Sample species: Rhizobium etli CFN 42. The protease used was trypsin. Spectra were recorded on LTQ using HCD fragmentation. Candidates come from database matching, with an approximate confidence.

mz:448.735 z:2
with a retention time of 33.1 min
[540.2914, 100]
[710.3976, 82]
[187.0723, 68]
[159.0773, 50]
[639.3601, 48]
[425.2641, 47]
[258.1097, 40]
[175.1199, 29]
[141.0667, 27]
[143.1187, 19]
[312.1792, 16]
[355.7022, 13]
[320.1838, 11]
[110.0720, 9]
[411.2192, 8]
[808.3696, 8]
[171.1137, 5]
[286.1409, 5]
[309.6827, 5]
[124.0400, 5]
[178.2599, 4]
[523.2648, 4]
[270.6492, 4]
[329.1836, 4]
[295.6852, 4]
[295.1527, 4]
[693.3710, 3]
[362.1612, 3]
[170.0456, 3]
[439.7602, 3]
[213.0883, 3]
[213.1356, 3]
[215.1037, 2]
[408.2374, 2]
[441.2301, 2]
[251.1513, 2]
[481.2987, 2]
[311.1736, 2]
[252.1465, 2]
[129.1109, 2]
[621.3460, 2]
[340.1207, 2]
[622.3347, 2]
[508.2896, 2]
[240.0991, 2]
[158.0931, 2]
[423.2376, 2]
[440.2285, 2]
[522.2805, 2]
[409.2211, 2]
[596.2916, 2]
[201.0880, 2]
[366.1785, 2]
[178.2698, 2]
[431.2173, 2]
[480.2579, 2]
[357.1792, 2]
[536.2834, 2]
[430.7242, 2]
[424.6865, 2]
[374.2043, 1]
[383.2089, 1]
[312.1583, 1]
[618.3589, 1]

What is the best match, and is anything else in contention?
GEAVDLHR
Match confidence: 99%
Other candidates: none

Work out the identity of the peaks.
{"y1": 175.12, "y2": 312.18, "y3": 425.26, "y4": 540.29, "y4++": 270.65, "y5": 639.36, "y5++": 320.18, "y6": 710.40, "y6++": 355.70, "b2": 187.07, "b3": 258.11, "b4": 357.18, "y1-NH3": 158.09, "y2-NH3": 295.15, "y3-NH3": 408.24, "y4-H2O": 522.28, "y4-NH3": 523.26, "y5-H2O": 621.35, "y5-NH3": 622.33, "y6-NH3": 693.37, "y7-H2O++": 411.22, "b3-H2O": 240.10, "a2": 159.08, "a4": 329.18, "int(AV-CO)": 143.12, "int(AV)": 171.11, "int(EA)": 201.09, "int(VD)": 215.10, "int(LH)": 251.15, "int(AVD)": 286.14, "int(DLH)": 366.18, "imm(H)": 110.07}

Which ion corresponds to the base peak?
The annotation at m/z 540.2914 is y4, which stands for the last 4 residues (DLHR), charge 1+.